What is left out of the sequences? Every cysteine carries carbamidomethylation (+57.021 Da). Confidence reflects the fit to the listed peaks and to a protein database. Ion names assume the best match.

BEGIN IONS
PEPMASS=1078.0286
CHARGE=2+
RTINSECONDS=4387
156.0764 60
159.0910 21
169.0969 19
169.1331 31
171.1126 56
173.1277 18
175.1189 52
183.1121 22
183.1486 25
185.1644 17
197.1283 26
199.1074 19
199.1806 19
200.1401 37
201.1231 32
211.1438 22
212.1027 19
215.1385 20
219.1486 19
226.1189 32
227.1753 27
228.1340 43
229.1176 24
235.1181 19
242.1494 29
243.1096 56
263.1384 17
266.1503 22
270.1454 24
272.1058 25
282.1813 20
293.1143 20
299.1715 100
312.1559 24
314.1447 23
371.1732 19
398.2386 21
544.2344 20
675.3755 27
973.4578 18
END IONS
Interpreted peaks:
| m/z | ion |
|---|---|
| 156.0764 | y1 +H |
| 243.1096 | y2 +S |
| 314.1447 | y3 +A |
| 544.2344 | y5 +TE |
| 171.1126 | b2 +GI |
| 299.1715 | b3 +Q |
| 398.2386 | b4 +V |
Best hit: GIQVYESLISSLSSFTEASH
Reliability: very likely
PTMs: none | Mass error: -2.5 ppm | Intensity explained: 29% | Bonds covered: 7 of 19 | Precursor neutral mass: 2154.043 Da | Order not fixed by the main ion series: G1-I2, Y5-F15, T16-E17

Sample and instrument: Cleaved with trypsin. The method of fragmentation was HCD.